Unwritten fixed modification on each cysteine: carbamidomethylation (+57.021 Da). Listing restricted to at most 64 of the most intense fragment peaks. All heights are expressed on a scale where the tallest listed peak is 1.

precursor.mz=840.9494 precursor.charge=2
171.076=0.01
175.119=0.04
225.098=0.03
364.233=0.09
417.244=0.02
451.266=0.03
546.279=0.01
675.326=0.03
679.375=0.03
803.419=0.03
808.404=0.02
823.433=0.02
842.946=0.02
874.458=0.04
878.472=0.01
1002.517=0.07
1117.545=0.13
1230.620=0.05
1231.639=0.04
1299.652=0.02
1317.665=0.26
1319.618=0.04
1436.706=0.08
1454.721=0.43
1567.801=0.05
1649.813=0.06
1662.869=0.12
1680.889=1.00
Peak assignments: y(1) = 175.119, y(3) = 417.244, y(5) = 675.326, y(6) = 803.419, y(7) = 874.458, y(8) = 1002.517, y(9) = 1117.545, y(10) = 1230.620, y(11) = 1317.665, y(12) = 1454.721, y(13) = 1567.801, b(3) = 364.233, b(4) = 451.266, b(6) = 679.375, b(8) = 878.472, y(11)-H2O = 1299.652, y(12)-H2O = 1436.706, p = 1680.889, HS internal = 225.098
Best hit: LLHSLDQAKEELER
Conf.: firm, 99%
Monoisotopic mass: 1679.8842 Da
Mass error: -0.0 ppm
Intensity explained: 88%
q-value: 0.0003
Protein match: Laminin subunit alpha-5 (LAMA5, O15230)
Location: 2443-2456
Species: Homo sapiens
Residues whose order the peaks leave open: L12-E13

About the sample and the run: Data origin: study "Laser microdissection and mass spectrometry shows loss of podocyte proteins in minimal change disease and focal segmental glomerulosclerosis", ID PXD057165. organism=Homo sapiens. The sample: material: kidney glomeruli (laser-microdissected, FFPE biopsy); clinical group: primary focal segmental glomerulosclerosis. Proteolysis was carried out with trypsin. MS used: Q Exactive.